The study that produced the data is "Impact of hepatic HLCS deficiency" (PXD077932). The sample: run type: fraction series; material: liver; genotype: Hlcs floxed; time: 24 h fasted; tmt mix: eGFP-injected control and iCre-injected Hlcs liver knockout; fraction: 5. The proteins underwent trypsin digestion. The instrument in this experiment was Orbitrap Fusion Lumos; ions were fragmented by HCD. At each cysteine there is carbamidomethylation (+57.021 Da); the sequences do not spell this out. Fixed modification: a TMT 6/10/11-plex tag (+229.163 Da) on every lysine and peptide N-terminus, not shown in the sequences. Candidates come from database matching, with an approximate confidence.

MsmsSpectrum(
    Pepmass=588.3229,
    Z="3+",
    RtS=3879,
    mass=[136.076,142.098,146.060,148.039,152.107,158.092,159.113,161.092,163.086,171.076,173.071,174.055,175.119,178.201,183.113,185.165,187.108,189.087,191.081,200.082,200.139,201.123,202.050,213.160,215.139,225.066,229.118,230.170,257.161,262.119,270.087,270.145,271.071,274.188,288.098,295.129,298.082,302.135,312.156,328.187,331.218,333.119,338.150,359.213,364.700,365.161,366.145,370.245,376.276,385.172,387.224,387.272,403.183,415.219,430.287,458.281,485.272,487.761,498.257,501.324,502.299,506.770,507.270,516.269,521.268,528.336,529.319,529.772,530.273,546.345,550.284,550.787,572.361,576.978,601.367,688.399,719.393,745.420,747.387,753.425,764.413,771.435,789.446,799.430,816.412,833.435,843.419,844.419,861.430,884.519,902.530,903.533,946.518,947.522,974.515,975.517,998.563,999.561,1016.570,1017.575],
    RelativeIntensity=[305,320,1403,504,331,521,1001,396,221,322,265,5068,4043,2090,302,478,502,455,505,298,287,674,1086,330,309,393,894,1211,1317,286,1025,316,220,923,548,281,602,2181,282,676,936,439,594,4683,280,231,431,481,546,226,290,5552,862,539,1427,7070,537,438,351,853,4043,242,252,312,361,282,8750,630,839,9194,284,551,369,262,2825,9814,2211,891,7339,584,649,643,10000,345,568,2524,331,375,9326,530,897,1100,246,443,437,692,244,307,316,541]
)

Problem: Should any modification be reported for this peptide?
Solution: Yes: dioxidation on W4.

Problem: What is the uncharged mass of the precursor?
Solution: 1761.947 Da, obtained as 3 × (m/z − 1.00728).

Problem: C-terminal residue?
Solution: Arginine (R).

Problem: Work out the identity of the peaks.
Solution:
| m/z | ion |
|---|---|
| 158.092 | y1-NH3 |
| 159.113 | internal SV-CO |
| 161.092 | internal TS-CO |
| 171.076 | internal TS-H2O |
| 175.119 | y1 |
| 185.165 | internal LV-CO |
| 187.108 | internal SV |
| 189.087 | internal TS |
| 201.123 | internal DL-CO |
| 213.160 | internal LV |
| 215.139 | internal LT |
| 229.118 | internal DL |
| 230.170 | cleaved tag |
| 257.161 | y2-NH3 |
| 274.188 | y2 |
| 302.135 | internal SVD |
| 328.187 | internal VDL |
| 331.218 | a1 |
| 333.119 | internal W(diox)N |
| 359.213 | b1 |
| 370.245 | y3-NH3 |
| 387.272 | y3 |
| 403.183 | internal TSVD |
| 415.219 | internal SVDL |
| 430.287 | a2 |
| 458.281 | b2 |
| 485.272 | y4-NH3 |
| 501.324 | a3 |
| 502.299 | y4 |
| 529.319 | b3 |
| 601.367 | y5 |
| 688.399 | y6 |
| 719.393 | a4 |
| 747.387 | b4 |
| 771.435 | y7-H2O |
| 789.446 | y7 |
| 833.435 | a5 |
| 843.419 | b5-H2O |
| 861.430 | b5 |
| 884.519 | y8-H2O |
| 902.530 | y8 |
| 946.518 | a6 |
| 974.515 | b6 |
| 998.563 | y9-H2O |
| 999.561 | y9-H2O 13C |
| 1016.570 | y9 |

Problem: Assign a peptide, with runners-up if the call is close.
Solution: EVAW(diox)NLTSVDLVR - 0.90

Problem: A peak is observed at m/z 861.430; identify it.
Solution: m/z 861.430 = b5; the first 5 residues (EVAWN), charge 1+.

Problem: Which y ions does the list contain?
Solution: y1, y2, y3, y4, y5, y6, y7, y8 and y9.

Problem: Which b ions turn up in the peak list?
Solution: b1, b2, b3, b4, b5 and b6.

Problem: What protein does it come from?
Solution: Peroxisomal acyl-coenzyme A oxidase 1 (Acox1, Q9R0H0), residues 513 to 525 (not unique: other genes encoding it, 1).